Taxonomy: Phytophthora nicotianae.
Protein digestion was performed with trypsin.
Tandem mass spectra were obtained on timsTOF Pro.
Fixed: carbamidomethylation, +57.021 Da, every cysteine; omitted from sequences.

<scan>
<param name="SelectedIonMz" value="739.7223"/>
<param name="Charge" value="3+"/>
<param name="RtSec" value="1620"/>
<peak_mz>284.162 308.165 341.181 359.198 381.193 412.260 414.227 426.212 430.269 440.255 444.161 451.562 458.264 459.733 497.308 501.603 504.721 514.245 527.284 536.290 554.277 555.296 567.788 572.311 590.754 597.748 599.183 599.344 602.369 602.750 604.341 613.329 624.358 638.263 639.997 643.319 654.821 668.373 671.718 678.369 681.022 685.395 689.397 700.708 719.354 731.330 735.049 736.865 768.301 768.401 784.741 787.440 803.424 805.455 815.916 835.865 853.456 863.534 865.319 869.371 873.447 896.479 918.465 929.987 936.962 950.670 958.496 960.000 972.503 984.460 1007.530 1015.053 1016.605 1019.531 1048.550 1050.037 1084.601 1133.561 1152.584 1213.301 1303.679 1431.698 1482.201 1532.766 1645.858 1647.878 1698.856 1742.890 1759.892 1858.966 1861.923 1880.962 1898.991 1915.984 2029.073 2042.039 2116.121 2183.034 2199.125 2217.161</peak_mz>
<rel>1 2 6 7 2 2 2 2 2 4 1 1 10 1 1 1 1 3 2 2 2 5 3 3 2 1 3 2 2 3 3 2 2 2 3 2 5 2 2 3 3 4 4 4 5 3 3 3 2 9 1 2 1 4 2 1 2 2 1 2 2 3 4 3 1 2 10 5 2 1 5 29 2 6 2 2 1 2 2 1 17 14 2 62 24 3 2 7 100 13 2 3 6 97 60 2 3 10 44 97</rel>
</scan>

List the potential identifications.
TSLGVNITQGLNTNDSADLKR
Confidence: 99%

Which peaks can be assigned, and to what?
602.369,y5
689.397,y6 +S
918.465,y8 +ND
459.733,y8(2+)
1019.531,y9 +T
1133.561,y10 +N
1303.679,y12 +GL
1431.698,y13 +Q
1532.766,y14 +T
1645.858,y15 +I
1759.892,y16 +N
1858.966,y17 +V
929.987,y17(2+)
1915.984,y18 +G
958.496,y18(2+)
2029.073,y19 +L
1015.053,y19(2+)
2116.121,y20 +S
359.198,b4
458.264,b5 +V
572.311,b6 +N
685.395,b7 +I
1084.601,b11
643.319,y12-H2O(2+)
1742.890,y16-NH3
1898.991,y18-NH3
1050.037,y20-NH3(2+)
284.162,b3-H2O
341.181,b4-H2O
440.255,b5-H2O
668.373,b7-NH3
896.479,b9-H2O
430.269,a5
2217.161,p

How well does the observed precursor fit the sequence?
Theoretical m/z 739.7205; mass error +2.4 ppm.

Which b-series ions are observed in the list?
b4, b5, b6, b7 and b11.